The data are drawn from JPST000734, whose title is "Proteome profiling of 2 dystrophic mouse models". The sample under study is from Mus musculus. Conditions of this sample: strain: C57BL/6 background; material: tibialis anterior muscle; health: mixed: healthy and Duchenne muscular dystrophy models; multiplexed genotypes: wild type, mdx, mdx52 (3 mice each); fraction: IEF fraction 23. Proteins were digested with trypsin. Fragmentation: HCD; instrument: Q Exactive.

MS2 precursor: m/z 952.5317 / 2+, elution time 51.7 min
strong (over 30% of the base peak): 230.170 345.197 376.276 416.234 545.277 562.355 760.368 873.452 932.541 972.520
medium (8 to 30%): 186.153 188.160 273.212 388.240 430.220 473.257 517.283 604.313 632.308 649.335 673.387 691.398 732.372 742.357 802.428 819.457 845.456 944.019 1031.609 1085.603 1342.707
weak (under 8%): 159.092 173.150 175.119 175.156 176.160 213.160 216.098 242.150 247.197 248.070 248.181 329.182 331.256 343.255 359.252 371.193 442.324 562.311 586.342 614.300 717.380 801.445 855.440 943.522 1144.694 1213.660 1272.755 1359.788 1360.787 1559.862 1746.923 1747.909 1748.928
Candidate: [TMT6plex]-DAESQLVLQEWK[TMT6plex] (prob. 0.99)
Formula: C80[13C]8H140N18[15N]2O26
Theoretical neutral mass: 1903.0457 Da
Mass error: +1.7 ppm
Matched intensity: 86%
Residues whose order the peaks leave open: none
Matched peaks: 376.276 = y1 | 562.355 = y2 | 691.398 = y3 | 819.457 = y4 | 932.541 = y5 | 1031.609 = y6 | 1144.694 = y7 | 1272.755 = y8 | 1359.788 = y9 | 1559.862 = y11 | 345.197 = b1 | 416.234 = b2 | 545.277 = b3 | 632.308 = b4 | 760.368 = b5 | 873.452 = b6 | 972.520 = b7 | 1085.603 = b8 | 1213.660 = b9 | 1342.707 = b10 | 359.252 = y1-NH3 | 673.387 = y3-H2O | 801.445 = y4-H2O | 802.428 = y4-NH3 | 614.300 = b4-H2O | 742.357 = b5-H2O | 855.440 = b6-H2O | 388.240 = a2 | 517.283 = a3 | 604.313 = a4 | 732.372 = a5 | 845.456 = a6 | 943.522 = precursor-H2O 2+ | 944.019 = precursor-NH3 2+ | 213.160 = LV internal | 216.098 = SQ internal | 242.150 = QL internal | 329.182 = SQL internal | 371.193 = LQE internal | 159.092 = imm(W) | 230.170 = whole tag | 1360.787 = y9 isotope